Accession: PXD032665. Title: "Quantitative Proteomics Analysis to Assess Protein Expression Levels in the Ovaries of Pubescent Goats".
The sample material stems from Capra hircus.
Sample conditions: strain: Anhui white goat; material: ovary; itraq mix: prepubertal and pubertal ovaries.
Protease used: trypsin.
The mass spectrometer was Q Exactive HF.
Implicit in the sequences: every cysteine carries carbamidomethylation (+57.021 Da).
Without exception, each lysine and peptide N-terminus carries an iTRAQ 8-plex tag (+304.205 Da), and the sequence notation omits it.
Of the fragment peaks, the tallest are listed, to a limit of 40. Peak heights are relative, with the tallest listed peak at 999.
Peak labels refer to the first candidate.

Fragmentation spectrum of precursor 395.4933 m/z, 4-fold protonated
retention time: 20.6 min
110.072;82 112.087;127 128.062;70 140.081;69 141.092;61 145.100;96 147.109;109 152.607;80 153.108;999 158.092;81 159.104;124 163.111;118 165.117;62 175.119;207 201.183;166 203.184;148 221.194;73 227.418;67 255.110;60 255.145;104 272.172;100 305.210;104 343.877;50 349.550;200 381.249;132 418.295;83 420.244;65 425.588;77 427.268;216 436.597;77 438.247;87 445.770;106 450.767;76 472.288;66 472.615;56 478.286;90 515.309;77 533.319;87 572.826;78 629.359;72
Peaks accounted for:
175.119: y1 +R
272.172: y2 +P
381.249: y4(2+) +GK
445.770: y5(2+) +E
349.550: y6(3+) +R
418.295: b1 +I
533.319: b2 +D
438.247: b5(2+) +REG
436.597: b6(3+) +K
158.092: y1-NH3
255.145: y2-NH3
572.826: y7-NH3(2+)
515.309: b2-H2O
112.087: Imm-R-NH3
305.210: cleaved tag
Interpretation: IDREGKPR
Reliability: 0.99
Mods: only the fixed ones; Monoisotopic mass: 1577.9463 Da; Backbone bonds with an ion: 7 of 7; Precursor neutral mass: 1577.944 Da; Order taken from the database: none